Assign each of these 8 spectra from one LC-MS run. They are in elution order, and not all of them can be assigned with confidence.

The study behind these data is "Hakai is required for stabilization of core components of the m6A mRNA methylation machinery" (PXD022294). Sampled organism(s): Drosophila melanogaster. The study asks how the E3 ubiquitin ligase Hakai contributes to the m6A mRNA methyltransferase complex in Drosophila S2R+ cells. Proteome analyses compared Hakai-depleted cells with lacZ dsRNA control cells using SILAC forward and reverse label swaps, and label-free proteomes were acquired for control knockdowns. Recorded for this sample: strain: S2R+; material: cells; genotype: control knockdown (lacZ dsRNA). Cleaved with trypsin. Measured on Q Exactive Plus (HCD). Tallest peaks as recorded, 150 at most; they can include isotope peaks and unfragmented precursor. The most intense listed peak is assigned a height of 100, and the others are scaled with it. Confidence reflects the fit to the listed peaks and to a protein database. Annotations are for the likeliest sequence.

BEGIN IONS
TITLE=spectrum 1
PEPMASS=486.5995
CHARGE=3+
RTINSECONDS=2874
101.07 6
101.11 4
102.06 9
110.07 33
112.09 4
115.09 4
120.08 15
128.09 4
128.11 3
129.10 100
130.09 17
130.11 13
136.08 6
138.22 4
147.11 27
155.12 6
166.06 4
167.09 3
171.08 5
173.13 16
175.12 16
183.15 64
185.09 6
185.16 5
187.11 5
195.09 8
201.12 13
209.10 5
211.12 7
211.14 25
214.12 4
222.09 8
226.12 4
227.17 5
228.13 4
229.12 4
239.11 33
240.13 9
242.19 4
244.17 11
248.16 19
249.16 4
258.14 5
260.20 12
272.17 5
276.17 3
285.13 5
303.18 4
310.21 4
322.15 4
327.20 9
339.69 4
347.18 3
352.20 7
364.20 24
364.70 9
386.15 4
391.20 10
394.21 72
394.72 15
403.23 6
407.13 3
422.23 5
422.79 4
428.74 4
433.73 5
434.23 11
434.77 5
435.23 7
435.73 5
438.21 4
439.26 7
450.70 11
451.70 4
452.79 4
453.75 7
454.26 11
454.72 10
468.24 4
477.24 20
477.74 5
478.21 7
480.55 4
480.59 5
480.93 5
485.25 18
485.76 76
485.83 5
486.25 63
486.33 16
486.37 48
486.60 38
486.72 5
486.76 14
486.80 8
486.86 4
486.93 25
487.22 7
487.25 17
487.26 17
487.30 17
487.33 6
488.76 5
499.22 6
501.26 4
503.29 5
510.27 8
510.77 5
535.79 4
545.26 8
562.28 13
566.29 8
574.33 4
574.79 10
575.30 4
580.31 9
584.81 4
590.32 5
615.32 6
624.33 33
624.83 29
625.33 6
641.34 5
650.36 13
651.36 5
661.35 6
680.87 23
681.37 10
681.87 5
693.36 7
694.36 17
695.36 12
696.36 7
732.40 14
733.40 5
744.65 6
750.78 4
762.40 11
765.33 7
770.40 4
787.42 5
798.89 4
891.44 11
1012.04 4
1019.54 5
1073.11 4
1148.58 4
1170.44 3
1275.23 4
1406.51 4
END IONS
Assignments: 147.11 [y1], 248.16 [y2], 434.23 [y4], 562.28 [y5], 661.35 [y6], 762.40 [y7], 891.44 [y8], 1019.54 [y9], 510.27 [y9²⁺], 1148.58 [y10], 574.79 [y10²⁺], 624.33 [y11²⁺], 680.87 [y12²⁺], 211.14 [b2], 310.21 [b3], 439.26 [b4], 129.10 [y1-H2O], 130.09 [y1-NH3], 209.10 [y4-NH3²⁺], 545.26 [y5-NH3], 615.32 [y11-H2O²⁺], 339.69 [b6-H2O²⁺], 183.15 [a2], 480.59 [p-H2O³⁺], 486.60 [p³⁺], 101.07 [immonium Q], 101.11 [immonium K], 102.06 [immonium E], 130.11 [y1-H2O 13C], 249.16 [y2 13C], 480.93 [p-H2O³⁺ 13C], 510.77 [y9²⁺ 13C], 575.30 [y10²⁺ 13C], 624.83 [y11²⁺ 13C], 625.33 [y11²⁺ 13C2], 681.37 [y12²⁺ 13C], 681.87 [y12²⁺ 13C2]
Call: PIVEKETVQGETK (99%)

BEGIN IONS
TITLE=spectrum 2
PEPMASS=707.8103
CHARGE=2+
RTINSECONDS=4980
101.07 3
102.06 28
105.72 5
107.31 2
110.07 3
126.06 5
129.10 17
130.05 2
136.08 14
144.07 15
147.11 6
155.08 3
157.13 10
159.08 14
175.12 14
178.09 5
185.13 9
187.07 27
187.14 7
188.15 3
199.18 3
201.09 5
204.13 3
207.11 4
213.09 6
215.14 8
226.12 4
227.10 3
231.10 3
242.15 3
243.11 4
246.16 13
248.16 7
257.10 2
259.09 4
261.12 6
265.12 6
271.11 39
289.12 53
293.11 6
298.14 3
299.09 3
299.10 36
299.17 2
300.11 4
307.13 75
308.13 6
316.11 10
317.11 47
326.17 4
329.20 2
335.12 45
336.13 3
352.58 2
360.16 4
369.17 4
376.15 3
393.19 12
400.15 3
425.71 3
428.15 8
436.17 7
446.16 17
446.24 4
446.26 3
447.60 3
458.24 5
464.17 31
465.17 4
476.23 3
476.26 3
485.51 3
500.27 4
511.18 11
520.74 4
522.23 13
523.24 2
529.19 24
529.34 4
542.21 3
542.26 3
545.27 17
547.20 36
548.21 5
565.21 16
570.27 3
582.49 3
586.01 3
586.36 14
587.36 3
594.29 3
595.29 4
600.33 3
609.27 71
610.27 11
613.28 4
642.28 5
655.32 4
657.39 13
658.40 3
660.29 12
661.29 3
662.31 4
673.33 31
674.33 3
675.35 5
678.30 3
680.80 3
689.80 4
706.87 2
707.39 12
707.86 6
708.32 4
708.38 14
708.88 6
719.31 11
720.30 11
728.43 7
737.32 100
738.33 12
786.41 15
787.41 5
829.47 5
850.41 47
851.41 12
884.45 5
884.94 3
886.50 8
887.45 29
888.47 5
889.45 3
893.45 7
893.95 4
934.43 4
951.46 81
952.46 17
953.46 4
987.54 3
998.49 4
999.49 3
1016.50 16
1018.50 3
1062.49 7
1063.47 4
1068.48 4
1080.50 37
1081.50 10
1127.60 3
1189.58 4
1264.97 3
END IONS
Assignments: 175.12 [y1], 246.16 [y2], 393.19 [y3], 522.23 [y4], 609.27 [y5], 737.32 [y6], 369.17 [y6²⁺], 850.41 [y7], 425.71 [y7²⁺], 951.46 [y8], 476.23 [y8²⁺], 1080.50 [y9], 335.12 [b2], 464.17 [b3], 565.21 [b4], 678.30 [b5], 329.20 [y3-CH4SO], 458.24 [y4-CH4SO], 545.27 [y5-CH4SO], 673.33 [y6-CH4SO], 719.31 [y6-H2O], 720.30 [y6-NH3], 360.16 [y6-H2O²⁺], 786.41 [y7-CH4SO], 887.45 [y8-CH4SO], 934.43 [y8-NH3], 1016.50 [y9-CH4SO], 1062.49 [y9-H2O], 1063.47 [y9-NH3], 613.28 [y10-H2O²⁺], 317.11 [b2-H2O], 446.16 [b3-H2O], 547.20 [b4-H2O], 660.29 [b5-H2O], 144.07 [a1], 307.13 [a2], 436.17 [a3], 187.14 [int. TL-CO], 213.09 [int. ET-H2O], 215.14 [int. TL], 231.10 [int. ET], 242.15 [int. LQ], 265.12 [int. YE-CO], 293.11 [int. YE], 101.07 [immonium Q], 102.06 [immonium E], 136.08 [immonium Y], 308.13 [a2 13C], 336.13 [b2 13C], 465.17 [b3 13C], 523.24 [y4 13C], 548.21 [b4-H2O 13C], 610.27 [y5 13C], 661.29 [b5-H2O 13C], 674.33 [y6-CH4SO 13C], 738.33 [y6 13C], 787.41 [y7-CH4SO 13C], 851.41 [y7 13C], 888.47 [y8-CH4SO 13C], 952.46 [y8 13C], 953.46 [y8 13C2], 1081.50 [y9 13C]
Call: (ac)-EYETLQSEM(ox)AR (75%)

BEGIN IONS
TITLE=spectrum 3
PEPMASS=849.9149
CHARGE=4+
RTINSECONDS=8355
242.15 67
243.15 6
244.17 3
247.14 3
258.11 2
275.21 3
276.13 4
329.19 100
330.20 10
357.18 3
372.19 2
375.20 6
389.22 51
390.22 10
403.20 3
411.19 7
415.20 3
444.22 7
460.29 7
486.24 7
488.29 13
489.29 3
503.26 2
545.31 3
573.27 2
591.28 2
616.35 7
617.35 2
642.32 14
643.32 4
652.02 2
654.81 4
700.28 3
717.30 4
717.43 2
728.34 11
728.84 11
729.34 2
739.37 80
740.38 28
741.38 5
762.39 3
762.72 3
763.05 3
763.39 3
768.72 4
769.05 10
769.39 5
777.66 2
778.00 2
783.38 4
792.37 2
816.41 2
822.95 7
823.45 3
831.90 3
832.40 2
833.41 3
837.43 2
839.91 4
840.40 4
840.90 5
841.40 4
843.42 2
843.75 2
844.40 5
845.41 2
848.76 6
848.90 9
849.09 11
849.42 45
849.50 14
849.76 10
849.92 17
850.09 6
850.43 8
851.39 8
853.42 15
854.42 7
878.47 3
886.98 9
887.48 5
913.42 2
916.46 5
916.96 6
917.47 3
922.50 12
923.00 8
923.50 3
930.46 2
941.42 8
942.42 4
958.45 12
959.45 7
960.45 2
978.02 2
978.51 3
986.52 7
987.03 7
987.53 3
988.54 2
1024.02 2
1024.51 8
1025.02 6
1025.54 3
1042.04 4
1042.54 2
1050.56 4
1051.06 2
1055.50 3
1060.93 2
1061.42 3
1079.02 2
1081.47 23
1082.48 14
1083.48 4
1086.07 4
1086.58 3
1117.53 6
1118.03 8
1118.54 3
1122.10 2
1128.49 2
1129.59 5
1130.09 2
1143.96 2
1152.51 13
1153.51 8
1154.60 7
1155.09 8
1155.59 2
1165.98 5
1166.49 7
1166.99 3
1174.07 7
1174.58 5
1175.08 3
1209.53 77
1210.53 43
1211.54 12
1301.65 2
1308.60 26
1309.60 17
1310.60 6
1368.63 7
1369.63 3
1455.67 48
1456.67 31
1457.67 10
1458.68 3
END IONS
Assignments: 275.21 [y2], 717.43 [y6], 822.95 [y16²⁺], 886.98 [y17²⁺], 922.50 [y18²⁺], 986.52 [y19²⁺], 1050.56 [y20²⁺], 1086.07 [y21²⁺], 878.47 [y17-NH3²⁺], 978.02 [y19-NH3²⁺], 1042.04 [y20-NH3²⁺], 258.11 [b3-H2O], 357.18 [b4-H2O], 591.28 [b6-H2O], 823.45 [y16²⁺ 13C], 887.48 [y17²⁺ 13C], 923.00 [y18²⁺ 13C], 923.50 [y18²⁺ 13C2], 978.51 [y19-NH3²⁺ 13C], 987.03 [y19²⁺ 13C], 987.53 [y19²⁺ 13C2], 1042.54 [y20-NH3²⁺ 13C], 1051.06 [y20²⁺ 13C], 1086.58 [y21²⁺ 13C]
Call: TSSVSFSVDDEAAQQAQAQSAALAVTDKQADKK with an M+1 precursor (45%) / TSSVSFSVDDEAAQ(deam)QAQAQSAALAVTDKQADKK (35%) / TSSVSFSVDDEAAQQ(deam)AQAQSAALAVTDKQADKK (5%)
The 1 Da shift has two readings: isotope or deamidation.

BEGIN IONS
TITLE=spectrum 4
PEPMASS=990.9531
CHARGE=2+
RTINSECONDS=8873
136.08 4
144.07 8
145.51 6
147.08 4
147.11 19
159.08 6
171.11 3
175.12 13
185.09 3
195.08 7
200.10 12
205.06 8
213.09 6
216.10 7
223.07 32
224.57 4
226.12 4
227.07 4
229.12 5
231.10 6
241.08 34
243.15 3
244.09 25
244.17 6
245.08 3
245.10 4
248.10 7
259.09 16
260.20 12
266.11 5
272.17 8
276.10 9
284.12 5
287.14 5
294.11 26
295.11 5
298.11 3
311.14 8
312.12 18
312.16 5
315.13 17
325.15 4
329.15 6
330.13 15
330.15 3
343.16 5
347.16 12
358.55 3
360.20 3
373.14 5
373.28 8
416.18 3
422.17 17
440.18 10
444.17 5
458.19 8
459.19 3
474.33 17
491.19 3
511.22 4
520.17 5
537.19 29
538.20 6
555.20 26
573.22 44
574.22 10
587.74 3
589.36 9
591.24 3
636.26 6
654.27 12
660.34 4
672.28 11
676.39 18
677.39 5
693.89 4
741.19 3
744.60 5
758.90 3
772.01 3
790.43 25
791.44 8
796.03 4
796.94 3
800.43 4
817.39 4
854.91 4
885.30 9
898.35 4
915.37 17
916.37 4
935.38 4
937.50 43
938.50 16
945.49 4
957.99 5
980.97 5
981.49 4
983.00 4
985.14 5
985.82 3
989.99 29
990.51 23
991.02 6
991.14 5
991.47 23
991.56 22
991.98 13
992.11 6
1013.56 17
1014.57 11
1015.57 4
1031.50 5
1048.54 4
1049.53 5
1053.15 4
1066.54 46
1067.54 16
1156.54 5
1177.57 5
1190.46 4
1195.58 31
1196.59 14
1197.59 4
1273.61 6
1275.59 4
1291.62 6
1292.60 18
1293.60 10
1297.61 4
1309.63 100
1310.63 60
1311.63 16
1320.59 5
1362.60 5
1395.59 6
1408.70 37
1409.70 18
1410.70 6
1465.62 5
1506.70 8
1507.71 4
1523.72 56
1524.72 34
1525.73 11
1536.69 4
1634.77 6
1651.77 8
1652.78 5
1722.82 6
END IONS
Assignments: 147.11 [y1], 260.20 [y2], 373.28 [y3], 474.33 [y4], 589.36 [y5], 676.39 [y6], 790.43 [y7], 937.50 [y8], 1066.54 [y9], 1195.58 [y10], 1309.63 [y11], 1408.70 [y12], 1523.72 [y13], 1651.77 [y14], 1722.82 [y15], 259.09 [b2], 330.13 [b3], 458.19 [b4], 573.22 [b5], 672.28 [b6], 915.37 [b8], 1048.54 [y9-H2O], 1177.57 [y10-H2O], 1291.62 [y11-H2O], 1292.60 [y11-NH3], 1506.70 [y13-NH3], 817.39 [y14-H2O²⁺], 241.08 [b2-H2O], 312.12 [b3-H2O], 440.18 [b4-H2O], 555.20 [b5-H2O], 654.27 [b6-H2O], 898.35 [b8-NH3], 144.07 [a1], 231.10 [a2], 159.08 [int. SA], 200.10 [int. AQ], 216.10 [int. QD-CO], 244.09 [int. QD], 287.14 [int. SAQ], 315.13 [int. AQD], 329.15 [int. DVN], 343.16 [int. QDV], 373.14 [int. NEE], 245.10 [int. QD 13C], 330.15 [int. DVN 13C], 459.19 [b4 13C], 574.22 [b5 13C], 677.39 [y6 13C], 791.44 [y7 13C], 916.37 [b8 13C], 938.50 [y8 13C], 1067.54 [y9 13C], 1196.59 [y10 13C], 1197.59 [y10 13C2], 1293.60 [y11-NH3 13C], 1310.63 [y11 13C], 1311.63 [y11 13C2], 1409.70 [y12 13C], 1410.70 [y12 13C2], 1507.71 [y13-NH3 13C], 1524.72 [y13 13C], 1525.73 [y13 13C2], 1652.78 [y14 13C]
Call: (ac)-ESAQDVNEEFNSDTLLK (80%)

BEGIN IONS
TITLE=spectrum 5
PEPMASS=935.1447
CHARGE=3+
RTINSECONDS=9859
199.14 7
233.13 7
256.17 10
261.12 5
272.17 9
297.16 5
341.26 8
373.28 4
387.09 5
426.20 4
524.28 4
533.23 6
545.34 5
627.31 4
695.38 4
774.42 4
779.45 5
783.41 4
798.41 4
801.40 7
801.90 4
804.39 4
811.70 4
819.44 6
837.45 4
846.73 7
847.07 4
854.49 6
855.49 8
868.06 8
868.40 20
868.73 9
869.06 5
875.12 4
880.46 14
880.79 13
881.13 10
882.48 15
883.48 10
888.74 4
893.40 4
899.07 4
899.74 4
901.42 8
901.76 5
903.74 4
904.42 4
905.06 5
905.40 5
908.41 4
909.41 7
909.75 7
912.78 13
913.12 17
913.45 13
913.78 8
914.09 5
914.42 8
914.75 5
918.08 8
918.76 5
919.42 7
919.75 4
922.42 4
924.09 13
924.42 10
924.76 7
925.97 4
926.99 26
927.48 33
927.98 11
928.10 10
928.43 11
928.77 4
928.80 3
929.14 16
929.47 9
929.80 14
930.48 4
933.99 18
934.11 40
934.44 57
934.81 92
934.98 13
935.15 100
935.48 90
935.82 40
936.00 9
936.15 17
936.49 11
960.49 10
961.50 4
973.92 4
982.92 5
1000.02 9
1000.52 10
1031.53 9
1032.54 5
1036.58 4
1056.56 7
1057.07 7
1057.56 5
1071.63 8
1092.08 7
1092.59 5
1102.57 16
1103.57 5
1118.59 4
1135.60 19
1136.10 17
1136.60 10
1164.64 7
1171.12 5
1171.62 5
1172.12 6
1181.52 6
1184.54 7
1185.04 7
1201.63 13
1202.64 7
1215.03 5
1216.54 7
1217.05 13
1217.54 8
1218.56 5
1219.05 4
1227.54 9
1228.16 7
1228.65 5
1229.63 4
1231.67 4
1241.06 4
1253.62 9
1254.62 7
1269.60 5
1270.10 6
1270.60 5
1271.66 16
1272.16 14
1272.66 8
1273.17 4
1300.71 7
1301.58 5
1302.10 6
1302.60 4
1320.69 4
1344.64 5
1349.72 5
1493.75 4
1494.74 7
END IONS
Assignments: 545.34 [y4], 774.42 [y6], 960.49 [y7], 1031.53 [y8], 1102.57 [y9], 1201.63 [y10], 1300.71 [y11], 1000.02 [y17²⁺], 1056.56 [y18²⁺], 1092.08 [y19²⁺], 1135.60 [y20²⁺], 1171.12 [y21²⁺], 1228.16 [y22²⁺], 1271.66 [y23²⁺], 880.46 [y24³⁺], 261.12 [b2], 533.23 [b5], 804.39 [b8], 801.40 [b15²⁺], 233.13 [a2], 928.80 [p-H2O³⁺], 929.14 [p-NH3³⁺], 934.81 [p³⁺], 256.17 [int. AIA], 801.90 [b15²⁺ 13C], 880.79 [y24³⁺ 13C], 881.13 [y24³⁺ 13C2], 929.47 [p-NH3³⁺ 13C], 929.80 [p-NH3³⁺ 13C2], 935.15 [p³⁺ 13C], 935.48 [p³⁺ 13C2], 935.82 [p³⁺ 13C3], 961.50 [y7 13C], 1000.52 [y17²⁺ 13C], 1032.54 [y8 13C], 1057.07 [y18²⁺ 13C], 1057.56 [y18²⁺ 13C2], 1092.59 [y19²⁺ 13C], 1103.57 [y9 13C], 1136.10 [y20²⁺ 13C], 1136.60 [y20²⁺ 13C2], 1202.64 [y10 13C], 1272.16 [y23²⁺ 13C], 1272.66 [y23²⁺ 13C2], 1273.17 [y23²⁺ 13C3]
Call: YPSNASAIAQQQDKVVAAWNDLKER with an M+1 precursor (99%)

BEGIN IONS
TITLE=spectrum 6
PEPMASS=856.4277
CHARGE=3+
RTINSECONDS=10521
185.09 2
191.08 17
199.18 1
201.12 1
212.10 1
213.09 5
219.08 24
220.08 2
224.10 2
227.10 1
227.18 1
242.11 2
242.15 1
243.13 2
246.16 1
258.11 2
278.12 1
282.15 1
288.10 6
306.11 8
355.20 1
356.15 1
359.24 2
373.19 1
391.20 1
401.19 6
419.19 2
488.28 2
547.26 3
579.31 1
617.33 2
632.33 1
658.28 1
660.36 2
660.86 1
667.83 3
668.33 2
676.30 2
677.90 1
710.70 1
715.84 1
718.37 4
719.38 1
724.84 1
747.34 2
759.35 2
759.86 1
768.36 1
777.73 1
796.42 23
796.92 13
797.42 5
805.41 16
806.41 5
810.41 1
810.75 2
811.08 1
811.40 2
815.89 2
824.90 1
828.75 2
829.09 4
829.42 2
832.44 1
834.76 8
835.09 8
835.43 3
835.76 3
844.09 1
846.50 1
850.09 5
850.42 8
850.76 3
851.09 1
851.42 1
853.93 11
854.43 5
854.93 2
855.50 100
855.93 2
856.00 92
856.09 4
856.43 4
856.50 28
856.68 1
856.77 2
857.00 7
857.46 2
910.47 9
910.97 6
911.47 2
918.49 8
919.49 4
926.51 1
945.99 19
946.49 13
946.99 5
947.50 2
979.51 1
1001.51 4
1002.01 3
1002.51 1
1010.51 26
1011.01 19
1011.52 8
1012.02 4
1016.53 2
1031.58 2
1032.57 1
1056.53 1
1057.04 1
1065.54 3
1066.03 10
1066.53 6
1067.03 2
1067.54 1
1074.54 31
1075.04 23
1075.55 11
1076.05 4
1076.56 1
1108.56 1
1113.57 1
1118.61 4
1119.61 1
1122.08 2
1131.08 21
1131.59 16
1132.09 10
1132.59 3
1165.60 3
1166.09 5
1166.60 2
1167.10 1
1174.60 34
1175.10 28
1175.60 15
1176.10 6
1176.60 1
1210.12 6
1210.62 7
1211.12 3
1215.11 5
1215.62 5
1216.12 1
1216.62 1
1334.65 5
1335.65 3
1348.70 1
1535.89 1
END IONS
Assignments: 246.16 [y2], 359.24 [y3], 488.28 [y4], 617.33 [y5], 718.37 [y6], 805.41 [y7], 918.49 [y8], 1031.58 [y9], 1118.61 [y10], 1348.70 [y12], 796.42 [y14²⁺], 853.93 [y15²⁺], 910.47 [y16²⁺], 945.99 [y17²⁺], 1010.51 [y18²⁺], 1074.54 [y19²⁺], 1131.08 [y20²⁺], 1174.60 [y21²⁺], 1210.12 [y22²⁺], 219.08 [b2], 306.11 [b3], 419.19 [b4], 547.26 [b5], 676.30 [b6], 747.34 [b7], 724.84 [b13²⁺], 768.36 [b14²⁺], 824.90 [b15²⁺], 1001.51 [y18-H2O²⁺], 1065.54 [y19-H2O²⁺], 1066.03 [y19-NH3²⁺], 1122.08 [y20-H2O²⁺], 1165.60 [y21-H2O²⁺], 1166.09 [y21-NH3²⁺], 242.11 [b3-CH4SO], 288.10 [b3-H2O], 355.20 [b4-CH4SO], 401.19 [b4-H2O], 658.28 [b6-H2O], 715.84 [b13-H2O²⁺], 759.35 [b14-H2O²⁺], 815.89 [b15-H2O²⁺], 191.08 [a2], 278.12 [a3], 391.20 [a4], 834.76 [p-CH4SO³⁺], 850.09 [p-H2O³⁺], 856.09 [p³⁺], 199.18 [int. LL-CO], 201.12 [int. SL], 227.18 [int. LL], 242.15 [int. LQ], 243.13 [int. EL], 258.11 [int. QE], 220.08 [b2 13C], 719.38 [y6 13C], 759.86 [b14-H2O²⁺ 13C], 796.92 [y14²⁺ 13C], 797.42 [y14²⁺ 13C2], 806.41 [y7 13C], 835.09 [p-CH4SO³⁺ 13C], 835.43 [p-CH4SO³⁺ 13C2], 835.76 [p-CH4SO³⁺ 13C3], 850.42 [p-H2O³⁺ 13C], 850.76 [p-H2O³⁺ 13C2], 851.09 [p-H2O³⁺ 13C3], 854.43 [y15²⁺ 13C], 854.93 [y15²⁺ 13C2], 856.43 [p³⁺ 13C], 856.77 [p³⁺ 13C2], 910.97 [y16²⁺ 13C], 911.47 [y16²⁺ 13C2], 919.49 [y8 13C], 946.49 [y17²⁺ 13C], 946.99 [y17²⁺ 13C2], 947.50 [y17²⁺ 13C3], 1002.01 [y18-H2O²⁺ 13C], 1002.51 [y18-H2O²⁺ 13C2], 1011.01 [y18²⁺ 13C], 1011.52 [y18²⁺ 13C2], 1012.02 [y18²⁺ 13C3], 1066.53 [y19-NH3²⁺ 13C], 1067.03 [y19-NH3²⁺ 13C2], 1075.04 [y19²⁺ 13C], 1075.55 [y19²⁺ 13C2], 1076.05 [y19²⁺ 13C3], 1119.61 [y10 13C], 1131.59 [y20²⁺ 13C], 1132.09 [y20²⁺ 13C2], 1132.59 [y20²⁺ 13C3], 1166.60 [y21-NH3²⁺ 13C], 1167.10 [y21-NH3²⁺ 13C2], 1175.10 [y21²⁺ 13C], 1175.60 [y21²⁺ 13C2], 1176.10 [y21²⁺ 13C3], 1210.62 [y22²⁺ 13C], 1211.12 [y22²⁺ 13C2]
Call: M(ox)ASLQEALDSRETSLLSTEELAR with an M+1 precursor (99%)

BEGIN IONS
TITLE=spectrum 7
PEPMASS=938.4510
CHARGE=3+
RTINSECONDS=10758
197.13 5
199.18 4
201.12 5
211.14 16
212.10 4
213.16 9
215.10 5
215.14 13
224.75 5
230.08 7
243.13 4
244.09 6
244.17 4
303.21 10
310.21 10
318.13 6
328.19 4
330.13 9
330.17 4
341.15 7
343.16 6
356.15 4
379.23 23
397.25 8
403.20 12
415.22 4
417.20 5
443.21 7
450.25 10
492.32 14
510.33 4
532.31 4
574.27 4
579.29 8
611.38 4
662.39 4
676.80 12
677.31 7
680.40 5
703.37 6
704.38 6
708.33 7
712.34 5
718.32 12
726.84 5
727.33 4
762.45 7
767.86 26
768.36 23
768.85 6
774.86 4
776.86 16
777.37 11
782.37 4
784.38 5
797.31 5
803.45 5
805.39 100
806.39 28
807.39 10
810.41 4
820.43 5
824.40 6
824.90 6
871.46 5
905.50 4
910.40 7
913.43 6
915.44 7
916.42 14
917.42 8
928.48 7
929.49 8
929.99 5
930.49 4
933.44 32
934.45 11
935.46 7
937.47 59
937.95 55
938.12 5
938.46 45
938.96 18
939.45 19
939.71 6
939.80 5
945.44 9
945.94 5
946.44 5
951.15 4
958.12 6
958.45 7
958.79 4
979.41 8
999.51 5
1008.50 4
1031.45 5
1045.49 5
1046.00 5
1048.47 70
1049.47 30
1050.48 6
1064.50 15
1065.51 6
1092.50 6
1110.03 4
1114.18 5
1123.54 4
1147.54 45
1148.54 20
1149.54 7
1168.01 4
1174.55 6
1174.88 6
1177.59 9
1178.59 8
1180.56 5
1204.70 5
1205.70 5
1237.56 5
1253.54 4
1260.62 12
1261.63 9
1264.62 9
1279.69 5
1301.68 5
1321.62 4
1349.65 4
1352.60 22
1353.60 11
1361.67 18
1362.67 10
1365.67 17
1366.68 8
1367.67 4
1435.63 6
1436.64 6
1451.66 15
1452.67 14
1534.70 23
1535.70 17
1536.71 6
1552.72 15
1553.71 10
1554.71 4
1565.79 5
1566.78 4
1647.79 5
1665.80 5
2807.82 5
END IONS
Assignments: 450.25 [y3], 579.29 [y4], 708.33 [y5], 805.39 [y6], 403.20 [y6²⁺], 933.44 [y7], 1048.47 [y8], 1147.54 [y9], 574.27 [y9²⁺], 1260.62 [y10], 1361.67 [y11], 215.10 [b2], 330.13 [b3], 443.21 [b4], 1008.50 [b9], 1123.54 [b10], 1237.56 [b11], 1352.60 [b12], 676.80 [b12²⁺], 1451.66 [b13], 1552.72 [b14], 776.86 [b14²⁺], 1665.80 [b15], 915.44 [y7-H2O], 916.42 [y7-NH3], 1031.45 [y8-NH3], 1534.70 [b14-H2O], 767.86 [b14-H2O²⁺], 1647.79 [b15-H2O], 824.40 [b15-H2O²⁺], 415.22 [a4], 197.13 [int. TI-H2O], 201.12 [int. LS], 213.16 [int. IV], 215.14 [int. TI], 230.08 [int. DN], 244.09 [int. DQ], 328.19 [int. IVD], 341.15 [int. DQP], 343.16 [int. LDN], 356.15 [int. PEE], 677.31 [b12²⁺ 13C], 768.36 [b14-H2O²⁺ 13C], 768.85 [b14-H2O²⁺ 13C2], 777.37 [b14²⁺ 13C], 806.39 [y6 13C], 807.39 [y6 13C2], 824.90 [b15-H2O²⁺ 13C], 917.42 [y7-NH3 13C], 934.45 [y7 13C], 935.46 [y7 13C2], 1049.47 [y8 13C], 1050.48 [y8 13C2], 1148.54 [y9 13C], 1149.54 [y9 13C2], 1261.63 [y10 13C], 1353.60 [b12 13C], 1362.67 [y11 13C], 1452.67 [b13 13C], 1535.70 [b14-H2O 13C], 1536.71 [b14-H2O 13C2], 1553.71 [b14 13C], 1554.71 [b14 13C2]
Call: VDDILSDHLDNDVTIVDQPEEFQR with an M+1 precursor (99%)

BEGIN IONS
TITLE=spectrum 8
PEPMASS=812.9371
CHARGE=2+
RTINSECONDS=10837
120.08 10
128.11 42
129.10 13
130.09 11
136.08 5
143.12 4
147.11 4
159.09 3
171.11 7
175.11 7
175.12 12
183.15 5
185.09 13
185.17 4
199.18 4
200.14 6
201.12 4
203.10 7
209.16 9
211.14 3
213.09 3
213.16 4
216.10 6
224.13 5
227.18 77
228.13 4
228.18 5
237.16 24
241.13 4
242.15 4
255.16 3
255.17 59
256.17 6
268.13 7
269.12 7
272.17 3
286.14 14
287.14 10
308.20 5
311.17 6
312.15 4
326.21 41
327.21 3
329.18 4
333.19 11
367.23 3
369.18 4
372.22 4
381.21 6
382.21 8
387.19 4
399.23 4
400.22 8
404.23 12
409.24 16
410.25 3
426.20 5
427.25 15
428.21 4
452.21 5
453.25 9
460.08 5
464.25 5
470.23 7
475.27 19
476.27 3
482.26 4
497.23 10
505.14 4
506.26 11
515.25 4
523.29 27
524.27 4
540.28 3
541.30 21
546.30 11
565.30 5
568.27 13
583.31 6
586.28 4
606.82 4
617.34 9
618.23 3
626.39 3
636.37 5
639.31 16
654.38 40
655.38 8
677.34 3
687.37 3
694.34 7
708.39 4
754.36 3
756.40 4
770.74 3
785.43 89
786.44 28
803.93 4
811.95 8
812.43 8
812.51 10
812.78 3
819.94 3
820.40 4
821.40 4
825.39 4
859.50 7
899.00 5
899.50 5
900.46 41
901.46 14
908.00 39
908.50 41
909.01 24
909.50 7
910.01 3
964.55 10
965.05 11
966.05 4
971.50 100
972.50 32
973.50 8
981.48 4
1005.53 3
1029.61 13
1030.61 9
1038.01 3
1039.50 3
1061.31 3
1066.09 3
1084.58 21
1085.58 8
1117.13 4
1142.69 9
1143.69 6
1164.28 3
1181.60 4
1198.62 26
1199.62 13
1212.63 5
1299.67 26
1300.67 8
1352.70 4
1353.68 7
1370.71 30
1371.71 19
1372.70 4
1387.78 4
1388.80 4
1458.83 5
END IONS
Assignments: 147.11 [y1], 333.19 [y2], 404.23 [y3], 475.27 [y4], 546.30 [y5], 617.34 [y6], 785.43 [y8], 900.46 [y9], 971.50 [y10], 1084.58 [y11], 1198.62 [y12], 1299.67 [y13], 1370.71 [y14], 255.17 [b2], 326.21 [b3], 427.25 [b4], 541.30 [b5], 654.38 [b6], 129.10 [y1-H2O], 130.09 [y1-NH3], 1181.60 [y12-NH3], 1352.70 [y14-H2O], 1353.68 [y14-NH3], 677.34 [y14-NH3²⁺], 237.16 [b2-H2O], 308.20 [b3-H2O], 409.24 [b4-H2O], 523.29 [b5-H2O], 524.27 [b5-NH3], 636.37 [b6-H2O], 708.39 [b7-NH3], 128.11 [a1], 227.18 [a2], 626.39 [a6], 803.93 [p-H2O²⁺], 143.12 [int. VA-CO], 171.11 [int. VA], 185.09 [int. DP-CO], 200.14 [int. NI-CO], 213.09 [int. DP], 216.10 [int. TN], 228.13 [int. NI], 269.12 [int. ATN-H2O], 287.14 [int. ATN], 311.17 [int. PAAA], 329.18 [int. TNI], 382.21 [int. PAAAA], 400.22 [int. ATNI], 453.25 [int. PAAAAA], 159.09 [immonium W], 228.18 [a2 13C], 256.17 [b2 13C], 327.21 [b3 13C], 410.25 [b4-H2O 13C], 476.27 [y4 13C], 655.38 [b6 13C], 786.44 [y8 13C], 901.46 [y9 13C], 972.50 [y10 13C], 973.50 [y10 13C2], 1085.58 [y11 13C], 1199.62 [y12 13C], 1300.67 [y13 13C], 1371.71 [y14 13C], 1372.70 [y14 13C2]
Call: (ac)-LVATNIADPAAAAAWK (65%)